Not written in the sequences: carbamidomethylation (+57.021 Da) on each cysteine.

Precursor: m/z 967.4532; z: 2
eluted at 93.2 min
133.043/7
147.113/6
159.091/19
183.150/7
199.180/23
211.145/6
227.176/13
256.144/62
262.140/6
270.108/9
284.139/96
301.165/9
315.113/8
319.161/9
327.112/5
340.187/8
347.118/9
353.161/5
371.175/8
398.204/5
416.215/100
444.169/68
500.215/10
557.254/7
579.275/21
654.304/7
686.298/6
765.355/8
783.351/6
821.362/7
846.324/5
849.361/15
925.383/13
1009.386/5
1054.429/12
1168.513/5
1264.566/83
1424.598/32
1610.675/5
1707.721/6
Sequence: ILPWCPIECWYPGDK (99%)
PTMs: only the fixed ones
Monoisotopic mass: 1932.8903 Da
Mass error: +0.8 ppm
Intensity explained: 93%
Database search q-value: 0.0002
From protein: Aliphatic amidase (amiE, O25067)
Protein positions: 134-148
Taxon: Helicobacter pylori
Neutral mass: 1932.892 Da
Stretches of unproven order: P6-I7
Marked peaks: 147.113 -> y1, 262.140 -> y2, 319.161 -> y3, 416.215 -> y4, 579.275 -> y5, 765.355 -> y6, 925.383 -> y7, 1054.429 -> y8, 1264.566 -> y10, 1424.598 -> y11, 1610.675 -> y12, 1707.721 -> y13, 227.176 -> b2, 398.204 -> y4-H2O, 199.180 -> a2, 183.150 -> LP-CO internal, 211.145 -> LP internal, 256.144 -> PW-CO internal, 270.108 -> PGD internal, 284.139 -> PW internal, 340.187 -> PIE internal, 347.118 -> WC internal, 371.175 -> CPI internal, 444.169 -> PWC internal, 500.215 -> CPIE internal, 557.254 -> LPWC internal, 654.304 -> PWCPI internal, 686.298 -> PIECW internal, 783.351 -> PWCPIE internal, 849.361 -> PIECWY internal, 133.043 -> imm(C(cam)), 159.091 -> imm(W)

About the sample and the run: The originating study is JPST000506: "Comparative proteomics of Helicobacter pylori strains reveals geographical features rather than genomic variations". Sample details: organism: Helicobacter pylori. Enzyme used for proteolysis: trypsin.